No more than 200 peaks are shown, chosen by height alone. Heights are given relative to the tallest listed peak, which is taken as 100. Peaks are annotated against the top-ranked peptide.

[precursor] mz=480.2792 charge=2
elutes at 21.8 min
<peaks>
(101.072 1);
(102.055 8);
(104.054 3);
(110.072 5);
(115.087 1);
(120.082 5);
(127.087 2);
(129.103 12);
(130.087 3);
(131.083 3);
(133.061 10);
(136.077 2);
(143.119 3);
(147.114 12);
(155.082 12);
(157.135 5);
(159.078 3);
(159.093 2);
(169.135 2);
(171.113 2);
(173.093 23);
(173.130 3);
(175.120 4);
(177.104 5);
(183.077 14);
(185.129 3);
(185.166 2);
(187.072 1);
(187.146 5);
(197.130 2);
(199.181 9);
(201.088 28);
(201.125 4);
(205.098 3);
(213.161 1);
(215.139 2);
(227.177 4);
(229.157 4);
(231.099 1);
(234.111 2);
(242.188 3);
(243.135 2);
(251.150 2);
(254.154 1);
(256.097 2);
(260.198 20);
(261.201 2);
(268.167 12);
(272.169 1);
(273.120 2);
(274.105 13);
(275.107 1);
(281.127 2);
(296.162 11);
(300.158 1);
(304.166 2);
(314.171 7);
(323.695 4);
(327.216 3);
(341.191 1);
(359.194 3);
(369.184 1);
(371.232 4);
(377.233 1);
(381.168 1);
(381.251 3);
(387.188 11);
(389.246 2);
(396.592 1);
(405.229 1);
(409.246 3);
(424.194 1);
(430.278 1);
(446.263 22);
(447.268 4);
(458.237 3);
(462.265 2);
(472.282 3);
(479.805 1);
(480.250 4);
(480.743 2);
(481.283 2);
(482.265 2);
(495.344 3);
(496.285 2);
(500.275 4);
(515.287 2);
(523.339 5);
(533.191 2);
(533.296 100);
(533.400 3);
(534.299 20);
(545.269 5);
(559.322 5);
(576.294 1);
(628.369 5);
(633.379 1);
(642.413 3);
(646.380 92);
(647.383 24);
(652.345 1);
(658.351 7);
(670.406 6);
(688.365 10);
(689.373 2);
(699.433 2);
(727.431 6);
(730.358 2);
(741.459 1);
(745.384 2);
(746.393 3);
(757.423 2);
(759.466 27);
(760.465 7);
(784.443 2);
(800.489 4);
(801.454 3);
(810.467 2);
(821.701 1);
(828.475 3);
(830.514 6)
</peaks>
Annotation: 147.114: y1, 260.198: y2, 389.246: y3, 446.263: y4, 533.296: y5, 646.380: y6, 323.695: y6(2+), 759.466: y7, 201.088: b2, 314.171: b3, 129.103: y1-H2O, 130.087: y1-NH3, 242.188: y2-H2O, 371.232: y3-H2O, 515.287: y5-H2O, 628.369: y6-H2O, 741.459: y7-H2O, 183.077: b2-H2O, 296.162: b3-H2O, 409.246: b4-H2O, 102.055: a1, 173.093: a2, 157.135: internal AI-CO, 159.078: internal GE-CO, 173.130: internal LS-CO, 185.129: internal AI, 187.072: internal GE, 199.181: internal IL-CO, 201.125: internal LS, 215.139: internal EL-CO, 227.177: internal IL, 243.135: internal EL, 256.097: internal SGE-H2O, 274.105: internal SGE, 300.158: internal GEL, 387.188: internal LSGE, 261.201: y2 iso1, 275.107: internal SGE iso1, 447.268: y4 iso1, 534.299: y5 iso1, 647.383: y6 iso1, 760.465: y7 iso1
Peptide matches:
* EAILSGELK | 99%
Modifications: none; Mass error: +10.8 ppm; Intensity explained: 68%; Bonds covered: 7 of 8; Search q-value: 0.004; Observed mass: 958.544 Da; Termini: one end was not made by the enzyme

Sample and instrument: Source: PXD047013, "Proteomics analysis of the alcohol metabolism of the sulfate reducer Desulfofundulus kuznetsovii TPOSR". Species of origin: Desulfofundulus sp. TPOSR. Sample details: strain: TPOSR (DSM 110707); genome: GCF_011393055.1; material: cells; treatment: methanol (20 mM) as electron donor; time: mid-exponential phase. Digest: trypsin. The peptide ions were fragmented by HCD; the mass spectrometer was Orbitrap Exploris 480.